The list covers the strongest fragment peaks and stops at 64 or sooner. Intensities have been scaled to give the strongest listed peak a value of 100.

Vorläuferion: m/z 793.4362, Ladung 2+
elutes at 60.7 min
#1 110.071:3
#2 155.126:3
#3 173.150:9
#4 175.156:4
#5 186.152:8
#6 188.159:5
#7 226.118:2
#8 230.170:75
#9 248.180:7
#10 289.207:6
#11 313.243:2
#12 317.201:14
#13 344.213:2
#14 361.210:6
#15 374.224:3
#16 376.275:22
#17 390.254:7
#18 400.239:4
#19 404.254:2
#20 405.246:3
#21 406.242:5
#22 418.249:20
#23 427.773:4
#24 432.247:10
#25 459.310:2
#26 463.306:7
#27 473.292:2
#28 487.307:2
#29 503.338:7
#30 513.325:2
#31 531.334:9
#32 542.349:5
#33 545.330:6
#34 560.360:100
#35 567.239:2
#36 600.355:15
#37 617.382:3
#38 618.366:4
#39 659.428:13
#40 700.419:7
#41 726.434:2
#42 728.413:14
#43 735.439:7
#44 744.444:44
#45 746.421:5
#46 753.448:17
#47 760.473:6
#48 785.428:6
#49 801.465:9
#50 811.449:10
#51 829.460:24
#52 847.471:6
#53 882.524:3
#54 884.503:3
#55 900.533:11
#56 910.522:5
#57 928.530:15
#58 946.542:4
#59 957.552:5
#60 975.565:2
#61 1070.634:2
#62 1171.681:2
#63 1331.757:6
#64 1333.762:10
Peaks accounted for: 376.275: y1 | 463.306: y2 | 560.360: y3 | 659.428: y4 | 317.201: b1 | 418.249: b2 | 531.334: b3 | 618.366: b4 | 746.421: b5 | 542.349: y3-H2O | 957.552: y7-H3PO4 | 1070.634: y8-H3PO4 | 1171.681: y9-H3PO4 | 400.239: b2-H2O | 513.325: b3-H2O | 600.355: b4-H2O | 728.413: b5-H2O | 829.460: b6-H3PO4 | 928.530: b7-H3PO4 | 289.207: a1 | 390.254: a2 | 503.338: a3 | 744.444: parent-H3PO4^2 | 230.170: whole tag
Top candidate: [+229.1629]-STLSQT[+79.9663]VPSK[+229.1629] (favoured, 80%); or [+229.1629]-STLS[+79.9663]QTVPSK[+229.1629] (outside chance, 15%)
The fragments leave the site open.
Protein: Anillin (ANLN, Q9NQW6)

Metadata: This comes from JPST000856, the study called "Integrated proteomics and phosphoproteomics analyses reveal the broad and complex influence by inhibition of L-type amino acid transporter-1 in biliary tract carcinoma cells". This one is from Homo sapiens. Protein digestion was performed with trypsin. The mass spectrometer was Q Exactive.